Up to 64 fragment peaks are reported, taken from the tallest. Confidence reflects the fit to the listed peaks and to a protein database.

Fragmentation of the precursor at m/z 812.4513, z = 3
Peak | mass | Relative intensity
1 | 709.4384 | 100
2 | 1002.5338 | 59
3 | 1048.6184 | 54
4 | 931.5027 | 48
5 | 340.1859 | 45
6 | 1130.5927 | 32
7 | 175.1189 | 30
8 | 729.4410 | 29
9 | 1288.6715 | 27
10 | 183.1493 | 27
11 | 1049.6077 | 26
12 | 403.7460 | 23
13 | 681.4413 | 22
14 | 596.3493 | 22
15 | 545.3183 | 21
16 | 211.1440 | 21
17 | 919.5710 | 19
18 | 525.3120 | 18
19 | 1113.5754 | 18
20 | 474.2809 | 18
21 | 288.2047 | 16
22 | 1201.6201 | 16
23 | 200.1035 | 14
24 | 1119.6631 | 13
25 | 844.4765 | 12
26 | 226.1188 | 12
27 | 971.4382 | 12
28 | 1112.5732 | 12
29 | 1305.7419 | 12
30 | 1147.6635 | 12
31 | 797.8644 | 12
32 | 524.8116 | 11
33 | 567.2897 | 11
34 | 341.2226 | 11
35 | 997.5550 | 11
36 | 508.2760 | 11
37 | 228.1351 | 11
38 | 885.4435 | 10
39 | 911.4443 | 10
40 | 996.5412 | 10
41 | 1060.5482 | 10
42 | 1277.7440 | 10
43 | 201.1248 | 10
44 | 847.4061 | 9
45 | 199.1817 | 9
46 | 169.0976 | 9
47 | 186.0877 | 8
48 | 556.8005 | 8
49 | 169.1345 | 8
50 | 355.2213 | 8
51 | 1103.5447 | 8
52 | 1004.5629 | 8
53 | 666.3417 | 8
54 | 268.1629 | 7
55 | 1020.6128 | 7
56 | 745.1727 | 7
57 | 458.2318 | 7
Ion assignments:
ion	m/z
y1	175.1189
int. PL-CO	183.1493
int. AQ	200.1035
int. PL	211.1440
int. QP	226.1188
y2	288.2047
int. PLE	340.1859
b6++	355.2213
b7++	403.7460
y3	474.2809
b9++	524.8116
y4	545.3183
y10-H2O++	556.8005
b5	596.3493
a6	681.4413
b6	709.4384
y6	729.4410
y7	844.4765
b8	919.5710
y8	931.5027
y9	1002.5338
a9	1020.6128
b9	1048.6184
y10-H2O	1112.5732
y10-NH3	1113.5754
y10	1130.5927
b10	1147.6635
y11	1201.6201
y12	1288.6715
b12	1305.7419
Proposed peptide: TRQPLLPLEVSAQASN(+0.98)ALAWLR (almost certain, 99%)
Mods: deamidation on N16
Formula: C109H179N31O32
Theoretical neutral mass: 2434.3332 Da
Explained intensity: 73%
Cleavages seen: 16 of 21
From protein: UDP-N-acetylmuramoyl-L-alanyl-D-glutamate--2,6-diaminopimelate ligase (murE, Q1LIM1)
Position in protein: 2-23
Species: Cupriavidus metallidurans
Precursor neutral mass: 2434.332 Da
Residues whose order the peaks leave open: T1-L5, A17-L18

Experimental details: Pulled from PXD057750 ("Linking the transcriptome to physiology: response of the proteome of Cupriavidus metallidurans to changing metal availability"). The sample analysed here came from Cupriavidus metallidurans CH34. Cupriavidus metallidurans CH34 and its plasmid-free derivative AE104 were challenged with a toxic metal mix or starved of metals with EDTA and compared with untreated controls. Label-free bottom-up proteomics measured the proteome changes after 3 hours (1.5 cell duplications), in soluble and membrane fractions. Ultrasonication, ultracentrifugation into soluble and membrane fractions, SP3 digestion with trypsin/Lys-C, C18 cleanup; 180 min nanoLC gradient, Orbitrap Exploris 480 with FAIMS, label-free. Recorded for this sample: medium: Tris-buffered mineral salt medium with sodium gluconate. Digestion of the proteins employed trypsin. How were the spectra acquired? On Orbitrap Exploris 480, using HCD.